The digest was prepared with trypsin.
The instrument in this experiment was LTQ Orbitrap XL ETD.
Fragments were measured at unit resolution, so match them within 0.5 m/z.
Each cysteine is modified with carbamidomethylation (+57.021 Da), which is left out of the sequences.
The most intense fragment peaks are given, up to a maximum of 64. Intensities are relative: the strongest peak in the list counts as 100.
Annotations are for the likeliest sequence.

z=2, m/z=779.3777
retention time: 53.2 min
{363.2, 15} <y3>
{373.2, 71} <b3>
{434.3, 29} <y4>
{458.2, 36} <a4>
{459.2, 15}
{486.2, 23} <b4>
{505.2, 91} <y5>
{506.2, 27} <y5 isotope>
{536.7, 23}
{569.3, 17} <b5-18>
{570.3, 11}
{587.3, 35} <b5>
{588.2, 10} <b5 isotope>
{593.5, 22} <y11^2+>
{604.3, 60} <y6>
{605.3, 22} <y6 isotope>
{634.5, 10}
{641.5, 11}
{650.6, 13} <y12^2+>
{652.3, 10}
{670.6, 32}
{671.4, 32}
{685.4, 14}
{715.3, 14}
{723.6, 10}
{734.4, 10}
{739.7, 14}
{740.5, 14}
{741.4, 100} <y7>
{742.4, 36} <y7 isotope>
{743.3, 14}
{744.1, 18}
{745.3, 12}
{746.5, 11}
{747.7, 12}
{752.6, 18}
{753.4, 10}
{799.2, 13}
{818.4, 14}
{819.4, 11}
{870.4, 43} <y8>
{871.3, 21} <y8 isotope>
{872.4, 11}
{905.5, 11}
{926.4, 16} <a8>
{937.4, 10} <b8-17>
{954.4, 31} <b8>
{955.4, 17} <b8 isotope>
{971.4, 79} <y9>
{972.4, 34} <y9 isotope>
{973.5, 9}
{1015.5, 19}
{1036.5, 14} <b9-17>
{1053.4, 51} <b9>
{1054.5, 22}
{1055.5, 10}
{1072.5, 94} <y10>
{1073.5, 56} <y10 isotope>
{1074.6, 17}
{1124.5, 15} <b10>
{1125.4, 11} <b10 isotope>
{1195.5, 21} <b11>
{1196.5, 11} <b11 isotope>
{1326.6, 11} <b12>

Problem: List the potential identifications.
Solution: [Gln->pyro-Glu]-QFNITTEHVAAMGR
Reliability: 0.99

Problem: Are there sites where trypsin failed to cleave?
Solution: No.

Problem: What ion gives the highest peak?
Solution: m/z 741.4, ion y7, the last 7 residues (HVAAMGR), charge 1+.

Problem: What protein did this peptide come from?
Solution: Transketolase (TCDM_07253, V5BF33), residues 641 to 654.